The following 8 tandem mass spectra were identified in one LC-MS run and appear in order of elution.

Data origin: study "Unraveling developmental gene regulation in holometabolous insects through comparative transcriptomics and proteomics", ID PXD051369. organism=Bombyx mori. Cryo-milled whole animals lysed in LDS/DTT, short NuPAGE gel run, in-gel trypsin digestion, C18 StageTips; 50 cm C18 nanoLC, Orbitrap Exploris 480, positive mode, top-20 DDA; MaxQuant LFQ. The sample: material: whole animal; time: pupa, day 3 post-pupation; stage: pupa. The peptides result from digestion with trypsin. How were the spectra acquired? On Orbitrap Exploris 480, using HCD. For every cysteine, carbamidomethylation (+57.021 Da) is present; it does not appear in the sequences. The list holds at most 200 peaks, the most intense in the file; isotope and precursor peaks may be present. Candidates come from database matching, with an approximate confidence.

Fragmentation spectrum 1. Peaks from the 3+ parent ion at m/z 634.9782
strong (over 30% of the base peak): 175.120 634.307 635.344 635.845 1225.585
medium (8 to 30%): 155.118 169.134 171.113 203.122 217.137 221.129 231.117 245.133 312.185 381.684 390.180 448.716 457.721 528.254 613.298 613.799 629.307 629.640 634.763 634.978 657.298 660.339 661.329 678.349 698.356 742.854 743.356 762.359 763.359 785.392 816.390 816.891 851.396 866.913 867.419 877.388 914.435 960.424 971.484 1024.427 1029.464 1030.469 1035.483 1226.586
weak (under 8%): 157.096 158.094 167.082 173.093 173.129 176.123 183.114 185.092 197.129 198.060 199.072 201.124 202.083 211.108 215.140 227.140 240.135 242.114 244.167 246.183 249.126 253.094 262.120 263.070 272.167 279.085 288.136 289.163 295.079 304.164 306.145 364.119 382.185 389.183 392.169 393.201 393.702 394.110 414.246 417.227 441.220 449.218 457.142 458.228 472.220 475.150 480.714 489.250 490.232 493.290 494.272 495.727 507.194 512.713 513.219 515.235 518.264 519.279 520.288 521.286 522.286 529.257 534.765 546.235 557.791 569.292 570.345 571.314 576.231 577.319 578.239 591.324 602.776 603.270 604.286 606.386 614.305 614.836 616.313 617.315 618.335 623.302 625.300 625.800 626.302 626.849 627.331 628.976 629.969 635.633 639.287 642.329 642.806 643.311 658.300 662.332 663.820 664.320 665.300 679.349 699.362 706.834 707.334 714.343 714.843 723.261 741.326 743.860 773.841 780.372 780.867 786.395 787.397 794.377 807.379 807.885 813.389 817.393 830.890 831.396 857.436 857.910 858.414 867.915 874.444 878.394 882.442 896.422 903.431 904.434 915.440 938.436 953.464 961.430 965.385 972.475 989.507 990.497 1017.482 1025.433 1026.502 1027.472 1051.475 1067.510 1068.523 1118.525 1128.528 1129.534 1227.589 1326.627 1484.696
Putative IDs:
- [+42.0106]-KTFGTTPVDEKESEHR (prob. 90%)
Elemental formula: C81H127N23O30 | Calculated mass: 1901.9119 Da | Error: +0.4 ppm | Cleavages seen: 14 of 15 | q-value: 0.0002 | Precursor neutral mass: 1901.913 Da | Order not fixed by the main ion series: E14-H15
Peak identities: y(1)-17 (158.094); internal PV-28 (169.134); b(1) (171.113); y(1) (175.120); y(1) isotope (176.123); internal PV (197.129); internal TF-28 (221.129); a(2) (244.167); internal TF (249.126); internal TFG-18 (288.136); internal TFG (306.145); y(6)^2 (393.201); y(6)^2 isotope (393.702); y(3) (441.220); y(7)-18^2 (448.716); y(7)-18^2 isotope (449.218); y(7)^2 (457.721); y(8)^2 (515.235); y(4) (528.254); y(4) isotope (529.257); internal PVDEK (569.292); y(10)-18^2 (604.286); y(10)^2 (613.298); y(10)^2 isotope (613.799); y(10)^2 2nd isotope (614.305); precursor-18^3 (628.976); precursor-17^3 (629.307); precursor-17^3 isotope (629.640); precursor-17^3 2nd isotope (629.969); precursor^3 (634.978); y(5)-18 (639.287); y(5) (657.298); y(5) isotope (658.300); b(6)-18 (660.339); y(11)^2 (663.820); y(11)^2 isotope (664.320); b(6) (678.349); b(6) isotope (679.349); y(12)^2 (714.343); y(12)^2 isotope (714.843); y(13)^2 (742.854); y(13)^2 isotope (743.356); y(13)^2 2nd isotope (743.860); y(6) (785.392); y(6) isotope (786.395); y(14)-18^2 (807.379); y(14)-18^2 isotope (807.885); y(14)^2 (816.390); y(14)^2 isotope (816.891); y(14)^2 2nd isotope (817.393); b(8)-17 (857.436); y(15)-18^2 (857.910); y(15)-18^2 isotope (858.414); y(15)^2 (866.913); y(15)^2 isotope (867.419); y(15)^2 2nd isotope (867.915); y(7)-18 (896.422); y(7) (914.435); y(7) isotope (915.440); b(9)-18 (971.484); b(9)-17 (972.475); y(8) (1029.464); y(8) isotope (1030.469); y(9) (1128.528); y(9) isotope (1129.534); y(10) (1225.585); y(10) isotope (1226.586); y(10) 2nd isotope (1227.589); y(11) (1326.627); y(13) (1484.696)

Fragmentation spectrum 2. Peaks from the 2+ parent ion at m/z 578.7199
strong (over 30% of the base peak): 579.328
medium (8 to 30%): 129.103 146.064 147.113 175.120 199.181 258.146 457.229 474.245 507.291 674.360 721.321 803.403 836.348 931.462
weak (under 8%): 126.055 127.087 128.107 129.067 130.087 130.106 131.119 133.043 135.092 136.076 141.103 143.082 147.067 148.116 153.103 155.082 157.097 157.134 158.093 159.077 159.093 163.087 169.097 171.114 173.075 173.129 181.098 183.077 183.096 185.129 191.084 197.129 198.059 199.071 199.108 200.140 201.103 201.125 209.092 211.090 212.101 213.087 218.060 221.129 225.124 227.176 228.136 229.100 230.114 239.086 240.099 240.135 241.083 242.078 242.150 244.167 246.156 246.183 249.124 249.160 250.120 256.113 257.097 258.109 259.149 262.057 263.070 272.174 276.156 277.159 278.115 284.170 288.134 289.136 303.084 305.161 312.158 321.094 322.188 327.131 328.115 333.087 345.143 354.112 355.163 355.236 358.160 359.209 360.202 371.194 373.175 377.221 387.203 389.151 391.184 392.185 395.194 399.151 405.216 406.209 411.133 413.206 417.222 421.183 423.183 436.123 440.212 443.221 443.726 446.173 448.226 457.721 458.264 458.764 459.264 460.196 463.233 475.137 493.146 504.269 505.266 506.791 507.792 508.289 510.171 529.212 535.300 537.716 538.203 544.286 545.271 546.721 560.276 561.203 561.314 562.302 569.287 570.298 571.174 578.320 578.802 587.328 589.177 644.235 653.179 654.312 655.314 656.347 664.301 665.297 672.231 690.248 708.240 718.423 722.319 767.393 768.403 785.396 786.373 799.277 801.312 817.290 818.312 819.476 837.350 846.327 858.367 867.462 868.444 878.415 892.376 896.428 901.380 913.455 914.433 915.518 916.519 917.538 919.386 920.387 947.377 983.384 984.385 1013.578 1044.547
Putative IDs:
- [+42.0106]-MM[+15.9949]DGCLDEK (prob. 85%)
Elemental formula: C44H73N11O19S3 | Calculated mass: 1155.4246 Da | Error: +0.5 ppm | Cleavages seen: 8 of 8 | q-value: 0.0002 | Precursor neutral mass: 1155.425 Da | Order not fixed by the main ion series: none
Peak identities: y(1)-18 (129.103); y(1)-17 (130.087); y(1)-18 isotope (130.106); immonium C(cam) (133.043); a(1) (146.064); a(1) isotope (147.067); y(1) (147.113); y(1) isotope (148.116); b(2)-64 (257.097); y(2)-18 (258.146); y(2)-18 isotope (259.149); y(2) (276.156); y(2) isotope (277.159); b(2)-18 (303.084); b(2) (321.094); internal DGC (333.087); internal LDE (358.160); y(3)-18 (373.175); internal CLD (389.151); y(3) (391.184); y(3) isotope (392.185); b(3) (436.123); internal DGCL (446.173); b(4)-18 (475.137); b(4) (493.146); y(4) (504.269); precursor-64^2 (546.721); b(5)-64 (589.177); b(5) (653.179); y(5) (664.301); y(6) (721.321); y(6) isotope (722.319); b(7)-64 (817.290); y(7) (836.348); y(7) isotope (837.350); y(8)-64 (919.386); y(8)-64 isotope (920.387); y(8) (983.384); y(8) isotope (984.385)

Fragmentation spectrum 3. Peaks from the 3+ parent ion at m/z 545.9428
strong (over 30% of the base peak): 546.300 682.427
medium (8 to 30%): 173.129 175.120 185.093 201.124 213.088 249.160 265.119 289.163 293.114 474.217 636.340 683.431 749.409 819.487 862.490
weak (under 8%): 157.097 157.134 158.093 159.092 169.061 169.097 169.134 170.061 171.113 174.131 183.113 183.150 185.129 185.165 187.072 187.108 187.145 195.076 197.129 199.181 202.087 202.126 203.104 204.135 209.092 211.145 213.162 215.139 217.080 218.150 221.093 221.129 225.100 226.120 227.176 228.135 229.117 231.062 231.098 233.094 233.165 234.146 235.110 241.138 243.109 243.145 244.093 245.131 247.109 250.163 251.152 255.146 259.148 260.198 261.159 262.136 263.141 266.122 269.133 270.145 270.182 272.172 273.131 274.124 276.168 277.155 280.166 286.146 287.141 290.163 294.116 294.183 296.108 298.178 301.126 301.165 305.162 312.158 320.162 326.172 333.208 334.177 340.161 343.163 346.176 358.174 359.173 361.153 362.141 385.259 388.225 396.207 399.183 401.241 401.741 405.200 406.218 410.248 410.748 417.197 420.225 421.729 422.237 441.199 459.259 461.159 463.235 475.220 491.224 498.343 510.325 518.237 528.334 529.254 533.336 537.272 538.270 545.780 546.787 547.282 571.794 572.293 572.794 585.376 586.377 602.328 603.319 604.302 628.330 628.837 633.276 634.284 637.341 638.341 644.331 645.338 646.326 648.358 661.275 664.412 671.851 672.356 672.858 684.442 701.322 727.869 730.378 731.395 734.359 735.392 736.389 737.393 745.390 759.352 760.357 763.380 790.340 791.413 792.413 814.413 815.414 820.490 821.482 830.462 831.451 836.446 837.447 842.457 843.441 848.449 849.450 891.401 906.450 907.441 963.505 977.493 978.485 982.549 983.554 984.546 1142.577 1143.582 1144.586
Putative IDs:
- YESICYHPSILPR isolated at M+1 (prob. 99%)
Elemental formula: C74H111N19O21S | Calculated mass: 1633.7923 Da | Cleavages seen: 11 of 12 | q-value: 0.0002 | From protein: 10-formyltetrahydrofolate dehydrogenase (A0A8R2M4A7) | Taxon: Bombyx mori | Precursor neutral mass: 1634.807 Da (M+1 peak) | Order not fixed by the main ion series: Y1-E2
Peak identities: y(1)-17 (158.093); y(1) (175.120); y(2)-17 (255.146); a(2) (265.119); a(2) isotope (266.122); y(2) (272.172); internal PSI-18 (280.166); b(2) (293.114); b(2) isotope (294.116); internal PSI (298.178); y(6)-17^2 (333.208); internal SIC (361.153); y(3) (385.259); y(7)-18^2 (401.241); y(7)-18^2 isotope (401.741); y(7)^2 (410.248); y(7)^2 isotope (410.748); internal CYH (461.159); y(4) (498.343); y(9)^2 (571.794); y(9)^2 isotope (572.293); y(9)^2 2nd isotope (572.794); y(5) (585.376); y(5) isotope (586.377); y(10)^2 (628.330); y(10)^2 isotope (628.837); y(6)-18 (664.412); y(11)^2 (671.851); y(11)^2 isotope (672.356); y(11)^2 2nd isotope (672.858); y(6) (682.427); y(6) isotope (683.431); y(12)-17^2 (727.869); y(7) (819.487); y(7) isotope (820.490); y(8) (982.549); y(8) isotope (983.554); y(9) (1142.577); y(9) isotope (1143.582); y(9) 2nd isotope (1144.586)

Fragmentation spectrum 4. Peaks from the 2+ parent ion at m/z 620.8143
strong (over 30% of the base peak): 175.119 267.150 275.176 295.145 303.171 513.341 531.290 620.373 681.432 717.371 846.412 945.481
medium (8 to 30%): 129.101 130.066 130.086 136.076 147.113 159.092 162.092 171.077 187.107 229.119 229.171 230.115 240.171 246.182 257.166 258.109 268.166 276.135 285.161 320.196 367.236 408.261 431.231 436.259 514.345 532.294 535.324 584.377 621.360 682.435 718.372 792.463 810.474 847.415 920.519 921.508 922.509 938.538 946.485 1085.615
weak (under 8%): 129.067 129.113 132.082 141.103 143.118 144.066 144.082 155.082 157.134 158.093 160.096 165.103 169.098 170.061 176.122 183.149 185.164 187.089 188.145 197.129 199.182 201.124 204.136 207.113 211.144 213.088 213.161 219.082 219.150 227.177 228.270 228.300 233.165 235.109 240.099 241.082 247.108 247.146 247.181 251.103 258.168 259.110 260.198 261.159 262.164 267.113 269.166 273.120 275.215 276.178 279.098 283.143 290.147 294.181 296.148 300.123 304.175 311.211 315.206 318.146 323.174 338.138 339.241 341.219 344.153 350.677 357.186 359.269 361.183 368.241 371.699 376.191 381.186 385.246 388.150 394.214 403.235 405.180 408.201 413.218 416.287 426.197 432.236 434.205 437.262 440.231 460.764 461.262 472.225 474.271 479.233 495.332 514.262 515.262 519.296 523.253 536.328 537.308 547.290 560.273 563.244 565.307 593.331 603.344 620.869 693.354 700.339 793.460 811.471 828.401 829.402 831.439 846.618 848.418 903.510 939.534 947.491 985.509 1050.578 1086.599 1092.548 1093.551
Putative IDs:
- FFVEWGLADR isolated at M+1 (prob. 99%)
Elemental formula: C60H82N14O15 | Calculated mass: 1238.6084 Da | Cleavages seen: 9 of 9 | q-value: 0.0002 | From protein: TOG domain-containing protein (A0A8R2LZP2) | Taxon: Bombyx mori | Precursor neutral mass: 1239.614 Da (M+1 peak) | Order not fixed by the main ion series: none
Peak identities: immonium R (129.113); y(1)-17 (158.093); immonium W (159.092); immonium W isotope (160.096); y(1) (175.119); y(1) isotope (176.122); a(2) (267.150); y(2)-17 (273.120); y(2) (290.147); b(2) (295.145); b(2) isotope (296.148); y(6)-17^2 (350.677); y(3) (361.183); internal FVE (376.191); b(3) (394.214); y(4) (474.271); y(5)-17 (514.262); y(5)-17 isotope (515.262); b(4) (523.253); y(5) (531.290); y(5) isotope (532.294); y(6)-17 (700.339); y(6) (717.371); y(6) isotope (718.372); y(7)-18 (828.401); y(7)-18 isotope (829.402); y(7) (846.412); y(7) isotope (847.415); y(7) 2nd isotope (848.418); y(8) (945.481); y(8) isotope (946.485); y(8) 2nd isotope (947.491); y(9) (1092.548); y(9) isotope (1093.551)

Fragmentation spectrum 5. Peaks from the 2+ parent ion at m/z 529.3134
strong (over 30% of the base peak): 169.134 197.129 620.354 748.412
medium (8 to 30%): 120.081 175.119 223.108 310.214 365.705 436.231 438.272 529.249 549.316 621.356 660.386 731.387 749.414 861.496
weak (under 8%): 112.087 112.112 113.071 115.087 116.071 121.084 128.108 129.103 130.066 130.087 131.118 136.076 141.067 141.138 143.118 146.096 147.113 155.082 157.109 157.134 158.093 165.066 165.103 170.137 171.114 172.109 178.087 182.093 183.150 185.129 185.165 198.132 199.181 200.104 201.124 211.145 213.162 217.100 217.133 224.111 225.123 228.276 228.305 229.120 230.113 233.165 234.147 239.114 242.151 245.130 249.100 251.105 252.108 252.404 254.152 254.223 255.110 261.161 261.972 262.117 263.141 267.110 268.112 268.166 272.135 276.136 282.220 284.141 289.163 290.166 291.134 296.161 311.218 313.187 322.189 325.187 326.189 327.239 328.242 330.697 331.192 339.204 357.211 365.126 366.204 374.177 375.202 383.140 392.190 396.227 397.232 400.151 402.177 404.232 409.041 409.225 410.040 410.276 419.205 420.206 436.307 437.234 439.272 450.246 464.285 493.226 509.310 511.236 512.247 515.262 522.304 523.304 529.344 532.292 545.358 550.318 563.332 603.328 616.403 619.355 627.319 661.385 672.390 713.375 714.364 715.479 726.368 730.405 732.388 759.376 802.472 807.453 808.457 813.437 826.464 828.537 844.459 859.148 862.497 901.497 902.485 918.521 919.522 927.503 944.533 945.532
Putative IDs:
- [+26.0157]-LGIQAIFNR (prob. 85%)
Calculated mass: 1056.6080 Da | Error: +4.0 ppm | Cleavages seen: 8 of 8 | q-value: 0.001 | From protein: Serpin domain-containing protein (692573, A0A8R2R4K6) | Taxon: Bombyx mori | Precursor neutral mass: 1056.612 Da | Order not fixed by the main ion series: none
Peak identities: immonium R-17 (112.087); a(1) (112.112); immonium F (120.081); immonium F isotope (121.084); internal GI-28 (143.118); y(1)-18 (157.109); internal AI-28 (157.134); y(1)-17 (158.093); a(2) (169.134); a(2) isotope (170.137); internal GI (171.114); internal QA-28 (172.109); y(1) (175.119); internal AI (185.129); b(2) (197.129); b(2) isotope (198.132); internal QA (200.104); internal IF-28 (233.165); internal IQ (242.151); internal IF (261.161); internal FN (262.117); y(2)-17 (272.135); a(3) (282.220); y(2) (289.163); y(2) isotope (290.166); b(3) (310.214); b(3) isotope (311.218); internal IQA (313.187); internal IFN (375.202); a(4) (410.276); y(3)-17 (419.205); y(3)-17 isotope (420.206); y(3) (436.231); y(3) isotope (437.234); b(4) (438.272); b(4) isotope (439.272); b(5) (509.310); y(4)-17 (532.292); y(4) (549.316); y(4) isotope (550.318); y(5)-17 (603.328); y(5) (620.354); y(5) isotope (621.356); y(6)-17 (731.387); y(6)-17 isotope (732.388); y(6) (748.412); y(6) isotope (749.414); y(7) (861.496); y(7) isotope (862.497); y(8)-17 (901.497); y(8) (918.521); y(8) isotope (919.522)

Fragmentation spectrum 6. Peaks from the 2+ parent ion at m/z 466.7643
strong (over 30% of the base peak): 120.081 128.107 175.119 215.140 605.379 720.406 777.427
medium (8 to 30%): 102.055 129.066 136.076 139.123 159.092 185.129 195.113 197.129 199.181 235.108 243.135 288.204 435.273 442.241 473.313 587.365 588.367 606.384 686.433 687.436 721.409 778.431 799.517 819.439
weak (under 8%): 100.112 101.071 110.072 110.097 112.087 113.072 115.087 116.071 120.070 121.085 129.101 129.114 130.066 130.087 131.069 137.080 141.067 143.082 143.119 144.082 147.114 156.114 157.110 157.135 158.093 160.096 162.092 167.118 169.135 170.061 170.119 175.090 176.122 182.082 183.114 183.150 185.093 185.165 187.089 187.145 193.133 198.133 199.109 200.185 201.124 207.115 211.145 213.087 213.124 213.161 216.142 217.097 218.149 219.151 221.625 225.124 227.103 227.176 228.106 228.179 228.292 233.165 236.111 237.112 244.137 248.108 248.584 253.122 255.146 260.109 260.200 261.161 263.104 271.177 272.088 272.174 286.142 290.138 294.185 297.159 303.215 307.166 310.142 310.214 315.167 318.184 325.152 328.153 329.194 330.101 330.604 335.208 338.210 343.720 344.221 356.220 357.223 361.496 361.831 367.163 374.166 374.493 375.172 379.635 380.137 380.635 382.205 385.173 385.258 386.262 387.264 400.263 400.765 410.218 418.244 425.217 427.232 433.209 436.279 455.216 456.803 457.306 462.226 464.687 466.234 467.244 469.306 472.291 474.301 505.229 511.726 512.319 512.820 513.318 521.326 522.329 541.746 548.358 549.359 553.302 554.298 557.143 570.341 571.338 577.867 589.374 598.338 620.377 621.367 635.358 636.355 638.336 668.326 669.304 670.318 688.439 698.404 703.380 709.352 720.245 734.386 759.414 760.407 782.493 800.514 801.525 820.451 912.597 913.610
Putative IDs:
- [+42.0106]-LGDGLFLR (prob. 90%)
Elemental formula: C43H69N11O12 | Calculated mass: 931.5127 Da | Error: +1.4 ppm | Cleavages seen: 7 of 7 | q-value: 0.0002 | Precursor neutral mass: 931.514 Da | Order not fixed by the main ion series: none
Peak identities: immonium R-17 (112.087); immonium F (120.081); immonium F isotope (121.085); a(1) (128.107); immonium R (129.114); y(1)-18 (157.110); y(1)-17 (158.093); y(1) (175.119); y(1) isotope (176.122); a(2) (185.129); b(2)-18 (195.113); b(2) (213.124); internal LF-28 (233.165); internal LF (261.161); y(2)-17 (271.177); internal DGL (286.142); y(2) (288.204); b(3)-18 (310.142); internal GLF (318.184); b(3) (328.153); b(4)-18 (367.163); b(4) (385.173); y(3)-17 (418.244); internal DGLF (433.209); y(3) (435.273); y(3) isotope (436.279); y(4) (548.358); y(4) isotope (549.359); y(5) (605.379); y(5) isotope (606.384); y(6)-17 (703.380); y(6) (720.406); y(6) isotope (721.409); y(7)-18 (759.414); y(7)-17 (760.407); y(7) (777.427); y(7) isotope (778.431)

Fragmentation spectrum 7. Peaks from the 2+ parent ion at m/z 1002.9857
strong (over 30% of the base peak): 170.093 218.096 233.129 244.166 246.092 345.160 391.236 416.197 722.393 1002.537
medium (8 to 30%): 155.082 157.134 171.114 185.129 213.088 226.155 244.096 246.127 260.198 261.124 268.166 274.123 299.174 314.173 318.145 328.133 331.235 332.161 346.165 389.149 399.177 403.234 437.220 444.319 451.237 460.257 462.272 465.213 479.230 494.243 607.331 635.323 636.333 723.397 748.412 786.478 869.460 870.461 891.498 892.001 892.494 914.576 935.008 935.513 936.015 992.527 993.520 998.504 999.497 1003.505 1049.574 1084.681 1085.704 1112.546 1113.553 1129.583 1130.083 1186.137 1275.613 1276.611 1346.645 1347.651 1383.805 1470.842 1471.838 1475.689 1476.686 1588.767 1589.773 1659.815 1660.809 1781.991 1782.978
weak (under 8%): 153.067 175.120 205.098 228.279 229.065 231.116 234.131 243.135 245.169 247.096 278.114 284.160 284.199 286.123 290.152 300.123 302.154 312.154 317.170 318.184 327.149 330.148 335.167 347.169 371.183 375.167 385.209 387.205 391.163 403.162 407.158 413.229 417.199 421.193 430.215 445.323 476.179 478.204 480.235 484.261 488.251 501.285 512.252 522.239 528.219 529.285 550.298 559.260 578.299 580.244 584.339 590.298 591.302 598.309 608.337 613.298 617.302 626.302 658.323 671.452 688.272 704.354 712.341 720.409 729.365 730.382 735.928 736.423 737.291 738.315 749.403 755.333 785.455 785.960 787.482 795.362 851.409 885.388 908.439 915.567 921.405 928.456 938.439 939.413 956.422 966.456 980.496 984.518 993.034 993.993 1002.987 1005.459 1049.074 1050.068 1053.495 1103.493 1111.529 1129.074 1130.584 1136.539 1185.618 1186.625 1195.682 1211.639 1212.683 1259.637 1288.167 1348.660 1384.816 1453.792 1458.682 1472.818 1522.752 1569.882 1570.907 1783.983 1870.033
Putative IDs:
- NMVALEAYNEFPYAFPK isolated at M+1 (prob. 99%)
Elemental formula: C95H134N20O26S | Calculated mass: 2002.9499 Da | Cleavages seen: 13 of 16 | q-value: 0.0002 | Precursor neutral mass: 2003.957 Da (M+1 peak) | Order not fixed by the main ion series: N1-M2, P12-Y13, P16-K17
Peak identities: internal AL-28 (157.134); internal VA (171.114); internal AL (185.129); a(2) (218.096); y(2)-18 (226.155); b(2)-17 (229.065); internal MV (231.116); internal PY-28 (233.129); internal PY-28 isotope (234.131); internal LE (243.135); internal NE (244.096); y(2) (244.166); y(2) isotope (245.169); b(2) (246.092); b(2) isotope (247.096); internal PY (261.124); internal YN (278.114); internal VAL (284.199); internal MVA (302.154); internal ALE (314.173); a(3) (317.170); b(3)-18 (327.149); b(3)-17 (328.133); internal PYA (332.161); b(3) (345.160); b(3) isotope (346.165); b(3) 2nd isotope (347.169); internal ALEA (385.209); internal YNE-18 (389.149); internal NEF (391.163); y(3) (391.236); b(4)-17 (399.177); internal YNE (407.158); b(4) (416.197); b(4) isotope (417.199); y(4) (462.272); internal FPYA (479.230); internal FPYA isotope (480.235); a(5) (501.285); b(5)-17 (512.252); b(5) (529.285); b(6) (658.323); b(7)-17 (712.341); y(6) (722.393); y(6) isotope (723.397); b(7) (729.365); y(7) (869.460); y(7) isotope (870.461); y(8)-18 (980.496); y(8) (998.504); y(9) (1112.546); y(9) isotope (1113.553); y(10) (1275.613); y(10) isotope (1276.611); y(11) (1346.645); y(11) isotope (1347.651); y(11) 2nd isotope (1348.660); y(12) (1475.689); y(12) isotope (1476.686); y(13) (1588.767); y(13) isotope (1589.773); y(14) (1659.815); y(14) isotope (1660.809)

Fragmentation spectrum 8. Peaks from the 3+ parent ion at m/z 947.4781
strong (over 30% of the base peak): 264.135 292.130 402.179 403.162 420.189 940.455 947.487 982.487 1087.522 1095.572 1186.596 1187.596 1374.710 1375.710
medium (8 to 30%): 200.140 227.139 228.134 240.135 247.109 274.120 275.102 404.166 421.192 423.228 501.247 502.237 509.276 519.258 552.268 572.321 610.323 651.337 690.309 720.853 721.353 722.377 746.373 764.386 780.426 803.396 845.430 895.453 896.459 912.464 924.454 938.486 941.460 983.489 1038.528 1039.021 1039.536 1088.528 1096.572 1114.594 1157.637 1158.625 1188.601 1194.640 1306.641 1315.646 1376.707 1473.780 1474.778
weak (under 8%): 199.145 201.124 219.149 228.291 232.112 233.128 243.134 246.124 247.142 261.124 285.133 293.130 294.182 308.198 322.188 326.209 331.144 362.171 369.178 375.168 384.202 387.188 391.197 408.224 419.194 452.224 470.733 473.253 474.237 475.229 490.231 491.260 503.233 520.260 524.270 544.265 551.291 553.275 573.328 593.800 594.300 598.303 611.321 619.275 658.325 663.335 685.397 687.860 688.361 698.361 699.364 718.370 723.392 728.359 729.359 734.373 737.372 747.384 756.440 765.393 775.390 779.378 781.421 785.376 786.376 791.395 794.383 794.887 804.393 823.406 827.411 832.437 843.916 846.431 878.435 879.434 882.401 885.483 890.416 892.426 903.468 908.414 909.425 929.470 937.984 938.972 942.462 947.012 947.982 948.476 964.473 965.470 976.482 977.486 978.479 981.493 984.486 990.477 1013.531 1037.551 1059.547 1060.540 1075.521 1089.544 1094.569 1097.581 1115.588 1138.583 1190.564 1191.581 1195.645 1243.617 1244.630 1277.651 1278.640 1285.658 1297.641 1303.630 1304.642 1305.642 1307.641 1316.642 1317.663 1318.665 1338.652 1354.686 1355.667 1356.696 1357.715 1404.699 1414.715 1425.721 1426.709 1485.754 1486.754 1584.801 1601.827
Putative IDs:
- EKELYTPPLDEVACVLSN[+0.9840]GLTTNFK isolated at M+1 (prob. 90%)
Elemental formula: C126H199N29O43S | Calculated mass: 2838.3997 Da | Cleavages seen: 17 of 24 | From protein: DUF1907 domain-containing protein (101745847, A0A8R2QUA0) | Taxon: Bombyx mori | Precursor neutral mass: 2839.412 Da (M+1 peak) | Order not fixed by the main ion series: K2-E3, L4-Y5, P7-D10, G19-L20, F24-K25
Peak identities: b(2)-18 (240.135); y(2) (294.182); internal PPL (308.198); internal VAC (331.144); internal YTP (362.171); b(3)-18 (369.178); b(3) (387.188); y(3)-17 (391.197); y(3) (408.224); internal PPLD (423.228); y(4)-18 (491.260); y(4) (509.276); internal PPLDE (552.268); internal PPLDE isotope (553.275); b(10)^2 (593.800); b(10)^2 isotope (594.300); y(5) (610.323); y(5) isotope (611.321); internal PPLDEV (651.337); b(11)^2 (658.325); b(5) (663.335); b(13)-18^2 (734.373); b(6)-18 (746.373); b(6)-18 isotope (747.384); b(6) (764.386); b(6) isotope (765.393); y(7) (780.426); b(14)^2 (823.406); y(15)^2 (827.411); y(8)-17 (878.435); y(8)-17 isotope (879.434); y(8) (895.453); y(8) isotope (896.459); b(16)^2 (929.470); y(9)-18 (964.473); y(9)-18 isotope (965.470); y(18)-17^2 (981.493); y(9) (982.487); y(9) isotope (983.489); y(9) 2nd isotope (984.486); y(19)^2 (1038.528); y(19)^2 isotope (1039.021); y(10) (1095.572); y(10) isotope (1096.572); y(10) 2nd isotope (1097.581); b(10) (1186.596); b(10) isotope (1187.596); b(10) 2nd isotope (1188.601); y(11) (1194.640); y(11) isotope (1195.645); b(11)-18 (1297.641); b(11) (1315.646); b(11) isotope (1316.642); b(24)-17^2 (1338.652); y(12) (1354.686); y(24)^2 (1355.667); b(12) (1414.715); y(13) (1425.721); b(13) (1485.754); b(13) isotope (1486.754)